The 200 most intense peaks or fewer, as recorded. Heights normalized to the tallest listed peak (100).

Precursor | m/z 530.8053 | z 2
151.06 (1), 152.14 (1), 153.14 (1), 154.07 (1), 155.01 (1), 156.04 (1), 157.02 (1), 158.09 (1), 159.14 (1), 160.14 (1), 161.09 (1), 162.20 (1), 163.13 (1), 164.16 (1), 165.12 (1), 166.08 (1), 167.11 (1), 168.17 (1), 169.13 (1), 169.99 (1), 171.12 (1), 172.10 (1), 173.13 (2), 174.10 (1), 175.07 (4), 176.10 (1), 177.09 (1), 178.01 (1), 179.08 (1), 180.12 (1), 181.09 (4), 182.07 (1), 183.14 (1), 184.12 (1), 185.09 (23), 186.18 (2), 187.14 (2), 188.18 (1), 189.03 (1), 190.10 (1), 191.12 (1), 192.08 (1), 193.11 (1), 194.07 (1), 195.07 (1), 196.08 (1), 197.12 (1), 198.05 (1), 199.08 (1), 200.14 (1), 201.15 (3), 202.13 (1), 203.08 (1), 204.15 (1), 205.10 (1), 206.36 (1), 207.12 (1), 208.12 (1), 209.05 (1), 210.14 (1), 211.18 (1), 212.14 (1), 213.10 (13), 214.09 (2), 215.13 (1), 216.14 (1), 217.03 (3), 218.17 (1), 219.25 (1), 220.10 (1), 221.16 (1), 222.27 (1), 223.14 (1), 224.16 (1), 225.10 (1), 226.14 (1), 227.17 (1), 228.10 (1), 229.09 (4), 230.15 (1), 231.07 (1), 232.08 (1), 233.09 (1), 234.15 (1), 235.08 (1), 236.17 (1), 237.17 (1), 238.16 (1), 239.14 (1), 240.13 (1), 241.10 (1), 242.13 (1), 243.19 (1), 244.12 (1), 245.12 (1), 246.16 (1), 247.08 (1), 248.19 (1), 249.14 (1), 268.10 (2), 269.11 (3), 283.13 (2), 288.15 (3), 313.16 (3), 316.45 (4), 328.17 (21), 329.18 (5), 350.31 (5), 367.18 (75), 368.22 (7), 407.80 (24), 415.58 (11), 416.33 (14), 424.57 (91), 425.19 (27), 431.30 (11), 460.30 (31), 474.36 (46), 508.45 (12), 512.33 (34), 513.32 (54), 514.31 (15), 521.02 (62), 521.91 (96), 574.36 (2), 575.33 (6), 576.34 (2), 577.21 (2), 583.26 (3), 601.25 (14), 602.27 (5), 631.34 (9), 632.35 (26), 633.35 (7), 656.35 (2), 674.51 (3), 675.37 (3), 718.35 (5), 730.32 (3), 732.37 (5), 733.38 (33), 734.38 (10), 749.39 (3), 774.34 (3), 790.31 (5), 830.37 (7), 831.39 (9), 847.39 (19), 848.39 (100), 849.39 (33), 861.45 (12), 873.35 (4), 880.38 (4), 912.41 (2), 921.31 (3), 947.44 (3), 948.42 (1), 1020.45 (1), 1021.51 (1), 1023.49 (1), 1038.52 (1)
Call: LVDTGDK(+4)FR(+6), 0.99
Molecular formula: C40[13C]6H71[2H]4N13O15 | Monoisotopic mass: 1059.5958 Da | Explained intensity: 60% | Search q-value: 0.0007 | Protein: Spectrin beta chain, non-erythrocytic 1 (SPTBN1, Q01082) | Residues whose order the peaks leave open: K7-F8
Ion assignments: y7 at 848.39; prec-H2O++ at 521.91; y7++ at 424.57; y6++ or b7++ at 367.18; y8++ at 474.36; y6 at 733.38; y7 iso1 at 849.39; y3 at 460.30; y5 at 632.35; a2 at 185.09; b3 or y2 at 328.17; b6 at 601.25; b2 at 213.10; y6 iso1 at 734.38; y7-NH3 at 831.39; y7-H2O at 830.37; y5 iso1 at 633.35; y4 at 575.33; b6 iso1 at 602.27; y1 at 181.09; b8 at 880.38; y8 at 947.44; b6-H2O at 583.26; y4++ at 288.15; y4 iso1 at 576.34; y8 iso1 at 948.42

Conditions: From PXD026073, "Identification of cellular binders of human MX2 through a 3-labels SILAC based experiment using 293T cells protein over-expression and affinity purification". Source organism: Homo sapiens. Conditions of this sample: strain: 293T; material: cell lysate; extract: streptavidin affinity purification. Proteins were digested with trypsin. Instrument: LTQ Orbitrap Velos. Fragments were measured at unit resolution, so match them within 0.5 m/z.